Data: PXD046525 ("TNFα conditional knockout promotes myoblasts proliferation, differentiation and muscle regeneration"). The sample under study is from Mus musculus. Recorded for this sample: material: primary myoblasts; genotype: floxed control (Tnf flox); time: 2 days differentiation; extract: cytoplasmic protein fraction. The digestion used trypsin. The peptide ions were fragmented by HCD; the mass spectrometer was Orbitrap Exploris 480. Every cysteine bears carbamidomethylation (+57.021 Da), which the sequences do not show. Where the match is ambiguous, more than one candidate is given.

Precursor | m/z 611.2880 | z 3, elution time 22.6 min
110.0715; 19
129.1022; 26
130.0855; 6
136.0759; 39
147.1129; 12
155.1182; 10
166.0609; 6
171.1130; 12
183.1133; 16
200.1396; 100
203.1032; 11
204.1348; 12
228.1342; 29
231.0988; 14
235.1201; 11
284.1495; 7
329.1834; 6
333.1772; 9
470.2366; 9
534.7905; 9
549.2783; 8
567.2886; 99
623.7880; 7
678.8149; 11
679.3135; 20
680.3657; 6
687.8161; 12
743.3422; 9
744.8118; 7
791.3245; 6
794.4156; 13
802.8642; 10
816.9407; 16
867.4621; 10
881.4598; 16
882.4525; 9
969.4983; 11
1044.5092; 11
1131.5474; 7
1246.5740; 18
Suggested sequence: NLTEQN[Deamidated]SYSNIPHEGK
Est. probability: 0.99
Modifications: deamidation on N6; Theoretical neutral mass: 1830.8384 Da; Precursor error: +2.0 ppm; Intensity explained: 81%; Cleavages seen: 13 of 15; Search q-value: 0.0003; Protein match: Constitutive coactivator of PPAR-gamma-like protein 1 (FAM120A, Q6A0A9); Protein's organism: Mus musculus; Order taken from the database: N1-L2, Y8-S9
Annotation: {"a2": 200.1396, "y5": 567.2886, "imm. Y": 136.0759, "b2": 228.1342, "y1-H2O": 129.1022, "y12-NH3(2+)": 679.3135, "imm. H": 110.0715, "y11": 1246.5740, "internal TE": 231.0988, "y7": 794.4156, "y1": 147.1129, "y12(2+)": 687.8161, "y2": 204.1348, "internal TE-CO": 203.1032, "internal PH": 235.1201, "y9": 1044.5092, "y12-H2O(2+)": 678.8149, "y14(2+)": 802.8642, "y13-H2O(2+)": 743.3422, "y4": 470.2366, "y3": 333.1772, "y5-H2O": 549.2783, "y11(2+)": 623.7880, "y10": 1131.5474, "y5(2+)": 284.1495, "b3": 329.1834, "y6": 680.3657, "y1-NH3": 130.0855}